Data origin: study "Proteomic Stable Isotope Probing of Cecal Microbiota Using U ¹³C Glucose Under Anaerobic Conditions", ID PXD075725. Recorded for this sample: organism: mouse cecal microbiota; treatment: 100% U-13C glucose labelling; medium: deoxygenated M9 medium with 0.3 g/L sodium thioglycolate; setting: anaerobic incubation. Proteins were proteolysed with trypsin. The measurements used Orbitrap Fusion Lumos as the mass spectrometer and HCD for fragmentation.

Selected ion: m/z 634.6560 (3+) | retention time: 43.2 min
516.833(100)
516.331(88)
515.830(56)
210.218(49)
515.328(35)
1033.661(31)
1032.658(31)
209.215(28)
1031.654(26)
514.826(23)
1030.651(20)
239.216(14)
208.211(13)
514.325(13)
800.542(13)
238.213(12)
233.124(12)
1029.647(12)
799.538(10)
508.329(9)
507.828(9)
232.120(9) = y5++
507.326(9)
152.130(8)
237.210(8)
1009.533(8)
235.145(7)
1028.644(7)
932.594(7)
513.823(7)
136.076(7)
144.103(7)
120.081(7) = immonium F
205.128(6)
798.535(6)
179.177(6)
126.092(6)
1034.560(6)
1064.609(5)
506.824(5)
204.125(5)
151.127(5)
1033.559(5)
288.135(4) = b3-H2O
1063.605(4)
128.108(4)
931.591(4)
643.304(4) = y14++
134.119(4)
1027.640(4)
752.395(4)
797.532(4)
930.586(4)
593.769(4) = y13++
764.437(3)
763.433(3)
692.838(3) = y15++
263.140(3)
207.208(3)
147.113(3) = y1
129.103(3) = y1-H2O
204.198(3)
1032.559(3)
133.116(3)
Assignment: FSALVVVGDSNGHVGAGMGK (90%)
Calculated mass: 1900.9465 Da
Explained intensity: 4%
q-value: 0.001
Precursor neutral mass: 1900.946 Da